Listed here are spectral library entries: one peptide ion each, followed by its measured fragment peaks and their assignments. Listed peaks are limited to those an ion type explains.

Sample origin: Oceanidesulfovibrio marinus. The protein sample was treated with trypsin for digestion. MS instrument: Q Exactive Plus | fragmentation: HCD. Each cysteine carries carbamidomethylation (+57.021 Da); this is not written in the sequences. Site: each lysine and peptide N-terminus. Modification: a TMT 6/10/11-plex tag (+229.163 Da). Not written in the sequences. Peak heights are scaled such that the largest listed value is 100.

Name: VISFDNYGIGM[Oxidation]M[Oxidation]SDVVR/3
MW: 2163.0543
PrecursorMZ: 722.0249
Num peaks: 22
120.081 47 immonium F
136.075 100 immonium Y
175.119 29 y1
205.063 7 int(GM[Oxidation])
230.170 37 tag ion
274.186 10 y2
301.243 9 a1
329.238 14 b1
373.255 9 y3
442.322 18 b2
529.355 12 b3
575.310 9 y5
658.351 7 y6-CH4SO
676.425 8 b4
791.449 25 b5
862.407 34 y8-CH4SO
905.491 41 b6
926.405 17 y8
1032.514 10 y10-CH4SO
1068.554 12 b7
1096.513 7 y10
1125.576 21 b8
Reliability: confident, 99%

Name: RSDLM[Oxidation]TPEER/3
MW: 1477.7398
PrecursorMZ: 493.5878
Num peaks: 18
102.055 4 immonium E
158.092 4 y1-NH3
175.119 28 y1
230.170 17 tag ion
265.631 5 y4 2+
294.668 53 b3 2+
304.161 32 y2
424.731 4 b5 2+
466.248 5 b6-H2O 2+
472.254 100 p-CH4SO 3+
475.250 3 b6 2+
487.582 6 p-H2O 3+
530.256 16 y4
571.303 5 b3-NH3
588.298 11 b8 2+
631.305 5 y5
684.386 4 b4-NH3
827.424 8 y7-CH4SO
Reliability: confident, 99%

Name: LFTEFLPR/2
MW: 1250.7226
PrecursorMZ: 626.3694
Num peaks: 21
102.055 12 immonium E
112.087 15 immonium R-NH3
120.081 62 immonium F
158.092 8 y1-NH3
175.119 57 y1
230.170 100 tag ion
255.145 87 y2-NH3
272.172 24 y2
315.259 28 a1
343.254 48 b1
490.321 17 b2
532.324 48 y4
591.369 17 b3
617.362 11 p-H2O 2+
692.417 8 a4
720.414 59 b4
762.413 13 y6
839.487 9 a5
867.481 58 b5
909.483 35 y7
980.565 43 b6
Reliability: confident, 99%

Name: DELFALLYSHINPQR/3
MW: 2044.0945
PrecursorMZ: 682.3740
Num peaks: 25
101.071 7 immonium Q
110.072 41 immonium H
120.081 100 immonium F
136.076 41 immonium Y
175.119 18 y1
197.103 5 int(SH-CO)
225.098 9 int(SH)
230.170 23 tag ion
345.197 7 b1
382.711 25 y6 2+
400.229 23 y3
426.227 11 y7 2+
497.247 6 y4-NH3
507.760 11 y8 2+
514.273 35 y4
587.323 17 b3
627.357 39 y5
734.392 27 b4
764.415 25 y6
805.429 63 b5
851.444 32 y7
918.513 49 b6
1014.510 33 y8
1031.597 18 b7
1127.592 13 y9
Reliability: confident, 99%

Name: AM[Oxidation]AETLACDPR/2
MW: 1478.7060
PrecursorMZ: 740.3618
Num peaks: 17
175.119 8 y1
230.170 3 tag ion
254.161 2 y2-H2O
255.145 4 y2-NH3
272.171 100 y2
301.206 3 b1
584.323 2 b4-CH4SO
648.322 1 b4
685.369 2 b5-CH4SO
708.361 18 p-CH4SO 2+
749.369 1 b5
798.453 2 b6-CH4SO
862.455 1 b6
869.494 2 b7-CH4SO
933.491 1 b7
1144.549 18 b9-CH4SO
1208.548 12 b9
Reliability: confident, 99%